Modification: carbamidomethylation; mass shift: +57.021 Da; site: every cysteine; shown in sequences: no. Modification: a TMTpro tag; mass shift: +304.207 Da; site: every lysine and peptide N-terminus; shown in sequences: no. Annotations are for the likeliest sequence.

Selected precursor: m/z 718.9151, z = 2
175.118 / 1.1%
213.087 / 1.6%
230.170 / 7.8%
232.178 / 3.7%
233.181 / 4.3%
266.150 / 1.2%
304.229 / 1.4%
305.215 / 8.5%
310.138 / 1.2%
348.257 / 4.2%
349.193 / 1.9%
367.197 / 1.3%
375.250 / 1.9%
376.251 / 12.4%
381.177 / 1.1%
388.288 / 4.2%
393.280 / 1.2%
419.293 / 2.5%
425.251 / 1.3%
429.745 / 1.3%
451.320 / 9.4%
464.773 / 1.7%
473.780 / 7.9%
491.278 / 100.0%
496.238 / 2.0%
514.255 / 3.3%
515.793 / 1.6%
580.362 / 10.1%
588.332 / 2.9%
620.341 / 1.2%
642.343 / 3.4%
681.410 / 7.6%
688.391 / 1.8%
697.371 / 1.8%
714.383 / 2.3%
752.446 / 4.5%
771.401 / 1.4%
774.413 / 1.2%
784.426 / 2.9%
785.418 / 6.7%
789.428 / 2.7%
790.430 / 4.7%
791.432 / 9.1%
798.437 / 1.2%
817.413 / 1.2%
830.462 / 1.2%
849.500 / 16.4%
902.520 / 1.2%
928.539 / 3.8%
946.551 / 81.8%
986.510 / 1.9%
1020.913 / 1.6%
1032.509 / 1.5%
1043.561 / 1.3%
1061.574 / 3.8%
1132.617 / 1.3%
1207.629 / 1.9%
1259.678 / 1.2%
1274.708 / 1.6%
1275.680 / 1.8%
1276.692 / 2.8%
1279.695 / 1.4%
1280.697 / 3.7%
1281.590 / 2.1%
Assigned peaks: [(451.32, "y_1 +K"), (580.36, "y_2 +E"), (681.41, "y_3 +T"), (752.45, "y_4 +A"), (849.50, "y_5 +P"), (425.25, "y_5++"), (946.55, "y_6 +P"), (473.78, "y_6++"), (1061.57, "y_7 +D"), (376.25, "b_1 +A"), (491.28, "b_2 +D"), (588.33, "b_3 +P"), (986.51, "b_7"), (928.54, "y_6-H2O"), (464.77, "y_6-H2O++"), (1043.56, "y_7-H2O"), (348.26, "a_1"), (213.09, "DP internal"), (266.15, "PPA internal"), (310.14, "DPP internal"), (367.20, "PPAT internal"), (381.18, "DPPA internal"), (496.24, "PPATE internal"), (305.22, "whole tag")]
Candidates:
1. ADPPATEK 99%
Formula: C51[13C]14H107N11[15N]4O20 | Monoisotopic mass: 1435.8168 Da | Error: -0.8 ppm | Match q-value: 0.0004 | Protein's organism: Homo sapiens | Residues the ladder does not order: none

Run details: The sample comes from Homo sapiens. Recorded for this sample: run type: fraction series; material: spinal cord tissue; extract: high-pH reversed-phase peptide fraction; fraction: 58. The proteins underwent trypsin digestion. Precursors were fragmented using HCD; instrument: Orbitrap Astral.